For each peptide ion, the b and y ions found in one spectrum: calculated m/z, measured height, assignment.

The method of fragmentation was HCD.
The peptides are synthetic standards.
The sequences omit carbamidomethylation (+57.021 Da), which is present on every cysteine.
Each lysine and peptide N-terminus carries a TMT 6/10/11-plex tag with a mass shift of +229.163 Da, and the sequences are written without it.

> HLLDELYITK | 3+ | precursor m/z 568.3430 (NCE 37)
240.660	3 b2++
297.202	3 b3++
354.716	39 b4++
367.229	21 b1
376.276	30 y1
419.237	52 b5++
475.779	11 b6++
477.323	100 y2
480.313	23 b2
590.407	50 y3
593.397	14 b3
708.424	29 b4
753.471	26 y4
837.467	57 b5
866.555	2 y5
950.551	28 b6
1113.614	6 b7

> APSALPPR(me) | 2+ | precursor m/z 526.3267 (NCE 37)
189.135	37 y1
286.187	5 y2
301.207	100 b1
376.227	4 y7++
383.240	24 y3
485.292	19 b3
496.324	6 y4
556.329	62 b4
567.361	6 y5
654.393	8 y6
669.413	87 b5
751.446	88 y7

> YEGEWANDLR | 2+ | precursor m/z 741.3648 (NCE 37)
175.119	29 y1
288.203	100 y2
393.234	12 b1
403.230	2 y3
522.276	12 b2
579.298	5 b3
588.310	2 y5
708.340	31 b4
774.389	6 y6
894.419	11 b5
903.432	1 y7
960.453	9 y8
965.457	6 b6
1079.500	4 b7
1089.496	4 y9
1194.526	18 b8

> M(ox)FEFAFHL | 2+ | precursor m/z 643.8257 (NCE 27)
269.161	100 y2
377.206	3 b1
416.229	16 y3
487.266	4 y4
524.274	2 b2
578.278	75 b7++
634.335	6 y5
653.317	8 b3
800.385	10 b4
871.422	33 b5
910.446	2 y7
1018.491	70 b6